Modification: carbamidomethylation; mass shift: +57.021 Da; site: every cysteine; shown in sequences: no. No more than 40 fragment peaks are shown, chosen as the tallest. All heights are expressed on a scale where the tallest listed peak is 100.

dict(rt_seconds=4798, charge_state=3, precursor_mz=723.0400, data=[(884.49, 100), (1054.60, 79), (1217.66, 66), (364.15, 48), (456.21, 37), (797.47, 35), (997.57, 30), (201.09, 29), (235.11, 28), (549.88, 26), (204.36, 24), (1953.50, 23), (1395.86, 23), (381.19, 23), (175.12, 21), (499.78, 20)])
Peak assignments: {"y8": 884.49, "y10": 1054.60, "y11": 1217.66, "internal-YAE": 364.15, "b4-H2O": 456.21, "y7": 797.47, "y9": 997.57, "internal-AE": 201.09, "internal-YA": 235.11, "y1": 175.12}
Peptide call: DSTK(+42.01)YAEIYGISSAHTLLR (85%); or (+42.01)-DSTKYAEIYGISSAHTLLR (5%)
The site of the modification is ambiguous.
PTMs: acetylation on K4; Chemical formula: C96H151N25O32; Monoisotopic mass: 2166.0957 Da; Cleavages seen: 6 of 18; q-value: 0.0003; Protein's organism: Homo sapiens; Observed mass: 2166.098 Da; Order taken from the database: D1-I8, S13-L18

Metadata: Sample: Homo sapiens. Experimental condition: strain: SGBS; material: differentiating adipocytes (cells); treatment: adipogenic differentiation; extract: acetyl-lysine immunoaffinity enriched peptides. Proteolysis: trypsin. Instrument used: Q Exactive HF.